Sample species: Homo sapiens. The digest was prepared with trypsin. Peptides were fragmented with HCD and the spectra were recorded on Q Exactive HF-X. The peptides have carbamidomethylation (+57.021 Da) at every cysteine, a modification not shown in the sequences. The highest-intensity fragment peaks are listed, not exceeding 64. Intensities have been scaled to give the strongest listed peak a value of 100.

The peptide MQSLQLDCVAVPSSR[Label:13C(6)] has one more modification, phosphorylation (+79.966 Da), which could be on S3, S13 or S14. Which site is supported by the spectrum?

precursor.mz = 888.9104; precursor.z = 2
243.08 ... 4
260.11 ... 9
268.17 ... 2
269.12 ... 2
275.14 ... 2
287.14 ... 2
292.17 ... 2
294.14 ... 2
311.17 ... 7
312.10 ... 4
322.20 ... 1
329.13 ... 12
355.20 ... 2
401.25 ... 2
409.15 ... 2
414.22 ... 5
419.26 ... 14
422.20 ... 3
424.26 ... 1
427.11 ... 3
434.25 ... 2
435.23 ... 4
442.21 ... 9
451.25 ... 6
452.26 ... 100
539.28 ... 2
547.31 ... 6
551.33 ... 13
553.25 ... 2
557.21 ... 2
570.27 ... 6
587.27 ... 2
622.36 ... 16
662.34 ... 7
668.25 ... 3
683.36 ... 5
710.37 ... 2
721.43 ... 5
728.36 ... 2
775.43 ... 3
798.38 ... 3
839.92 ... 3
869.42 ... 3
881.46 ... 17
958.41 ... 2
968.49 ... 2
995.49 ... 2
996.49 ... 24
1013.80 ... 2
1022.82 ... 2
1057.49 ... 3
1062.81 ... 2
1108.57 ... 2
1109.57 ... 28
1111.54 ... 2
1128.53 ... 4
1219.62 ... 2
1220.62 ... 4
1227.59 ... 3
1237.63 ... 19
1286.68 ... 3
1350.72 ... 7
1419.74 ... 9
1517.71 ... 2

S3 bears the modification, and the peptide is MQS[Phospho]LQLDCVAVPSSR[Label:13C(6)]. The site that agrees with y_4 at 452.26, y_9 at 996.49 and y_10 at 1109.57 is S3 and not S13. On the basis of y_4 at 452.26, y_9 at 996.49 and y_10 at 1109.57, the site that fits is S3, not S14.

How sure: high
Fragment matches:
m/z 243.08: b_2-NH3
m/z 260.11: b_2
m/z 268.17: y_2
m/z 329.13: b_3-H3PO4
m/z 355.20: y_3
m/z 409.15: internal QS[Phospho]L
m/z 427.11: b_3
m/z 434.25: y_4-H2O
m/z 435.23: y_4-NH3
m/z 442.21: b_4-H3PO4
m/z 452.26: y_4
m/z 551.33: y_5
m/z 570.27: b_5-H3PO4
m/z 622.36: y_6
m/z 668.25: b_5
m/z 683.36: b_6-H3PO4
m/z 710.37: y_13-H3PO4(2+)
m/z 721.43: y_7
m/z 798.38: b_7-H3PO4
m/z 839.92: parent-H3PO4(2+)
m/z 881.46: y_8
m/z 958.41: b_8-H3PO4
m/z 996.49: y_9
m/z 1109.57: y_10
m/z 1128.53: b_10-H3PO4
m/z 1219.62: y_11-H2O
m/z 1227.59: b_11-H3PO4
m/z 1237.63: y_11
m/z 1350.72: y_12
m/z 1419.74: y_13-H3PO4
m/z 1517.71: y_13